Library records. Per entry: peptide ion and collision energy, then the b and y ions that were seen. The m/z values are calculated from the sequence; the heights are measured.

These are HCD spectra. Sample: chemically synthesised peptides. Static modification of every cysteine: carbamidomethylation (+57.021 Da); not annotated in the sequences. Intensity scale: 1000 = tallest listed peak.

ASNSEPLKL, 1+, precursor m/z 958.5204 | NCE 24
peak 260.20 70 y2; peak 470.33 1000 y4; peak 489.19 90 b5; peak 599.38 60 y5; peak 686.41 60 y6; peak 699.33 190 b7; peak 827.43 240 b8

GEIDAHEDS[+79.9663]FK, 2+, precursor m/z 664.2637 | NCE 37
peak 147.11 650 y1; peak 187.07 1000 b2; peak 294.18 320 y2; peak 300.16 140 b3; peak 461.18 40 y3; peak 571.23 50 y9++; peak 623.28 210 b6; peak 752.32 110 b7;
peak 1028.37 80 y8

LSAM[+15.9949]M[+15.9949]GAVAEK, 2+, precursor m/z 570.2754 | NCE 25
peak 147.11 160 y1; peak 201.12 190 b2; peak 272.16 30 b3; peak 276.16 160 y2; peak 347.19 350 y3; peak 419.20 90 b4; peak 434.70 290 y8++; peak 446.26 100 y4;
peak 470.22 1000 y9++; peak 513.73 630 y10++; peak 517.30 40 y5; peak 566.23 30 b5; peak 574.32 210 y6; peak 694.29 50 b7; peak 721.35 290 y7; peak 793.36 130 b8;
peak 864.40 50 b9; peak 868.39 220 y8; peak 939.43 280 y9; peak 993.44 70 b10; peak 1026.46 210 y10

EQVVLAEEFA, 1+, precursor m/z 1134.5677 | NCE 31
peak 237.12 110 y2; peak 258.11 590 b2; peak 357.18 1000 b3; peak 366.17 50 y3; peak 456.25 500 b4; peak 569.33 240 b5; peak 640.37 230 b6; peak 679.33 40 y6;
peak 769.41 140 b7; peak 898.45 60 b8

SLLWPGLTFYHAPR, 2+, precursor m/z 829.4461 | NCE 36
peak 175.12 40 y1; peak 201.12 440 b2; peak 272.17 140 y2; peak 314.21 190 b3; peak 343.21 80 y3; peak 446.23 20 y7++; peak 480.27 90 y4; peak 500.29 80 b4;
peak 502.77 10 y8++; peak 531.28 20 y9++; peak 579.81 130 y10++; peak 643.33 80 y5; peak 672.85 10 y11++; peak 790.40 130 y6; peak 891.45 160 y7; peak 1004.53 50 y8;
peak 1061.55 140 y9; peak 1158.61 1000 y10; peak 1344.68 60 y11

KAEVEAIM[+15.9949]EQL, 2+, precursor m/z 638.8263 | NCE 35
peak 132.10 140 y1; peak 200.14 80 b2; peak 260.16 130 y2; peak 314.67 30 b6++; peak 329.18 150 b3; peak 371.21 90 b7++; peak 389.20 30 y3; peak 428.25 190 b4;
peak 444.73 160 b8++; peak 509.25 20 b9++; peak 536.24 70 y4; peak 557.29 200 b5; peak 628.33 780 b6; peak 741.41 1000 b7; peak 888.45 280 b8; peak 1017.49 120 b9;
peak 1145.55 30 b10